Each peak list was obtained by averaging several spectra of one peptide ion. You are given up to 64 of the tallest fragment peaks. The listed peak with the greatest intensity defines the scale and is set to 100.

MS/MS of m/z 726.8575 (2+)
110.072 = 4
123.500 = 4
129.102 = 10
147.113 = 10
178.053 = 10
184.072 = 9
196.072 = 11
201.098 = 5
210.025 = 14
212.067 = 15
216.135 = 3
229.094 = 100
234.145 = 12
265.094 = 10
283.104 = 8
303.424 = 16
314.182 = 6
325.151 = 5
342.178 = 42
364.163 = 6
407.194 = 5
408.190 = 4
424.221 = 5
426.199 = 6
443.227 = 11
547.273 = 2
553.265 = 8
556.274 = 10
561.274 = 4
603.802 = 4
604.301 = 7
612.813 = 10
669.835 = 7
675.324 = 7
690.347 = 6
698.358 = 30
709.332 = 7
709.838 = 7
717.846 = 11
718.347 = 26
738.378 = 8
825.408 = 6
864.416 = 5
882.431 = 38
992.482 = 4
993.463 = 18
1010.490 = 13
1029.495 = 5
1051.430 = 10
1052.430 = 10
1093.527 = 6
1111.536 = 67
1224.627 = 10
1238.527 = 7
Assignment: NNITQGSGKEW[Trp->Kynurenin]SK [99%]
Calculated mass: 1451.7005 Da
Bonds covered: 11 of 12
Fragment assignments: 229.094 b_2, 1111.536 y_10, 342.178 b_3, 882.431 y_8, 718.347 precursor-17(2+), 993.463 y_9-17, 212.067 b_2-17, 1010.490 y_9, 234.145 y_2, 443.227 b_4, 717.846 precursor-18(2+), 556.274 y_10(2+), 1224.627 y_11, 612.813 y_11(2+), 147.113 y_1, 129.102 y_1-18, 738.378 y_6, 553.265 y_4, 669.835 y_12(2+), 604.301 y_11-17(2+), 426.199 b_4-17, 314.182 a_3, 825.408 y_7, 1093.527 y_10-18, 1029.495 b_10, 407.194 y_3-17, 424.221 y_3, 864.416 y_8-18, 325.151 b_3-17, 201.098 a_2, 992.482 y_9-18, 603.802 y_11-18(2+), 216.135 y_2-18, 547.273 y_10-18(2+)

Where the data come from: The sample comes from Escherichia coli. Dissociation method: HCD.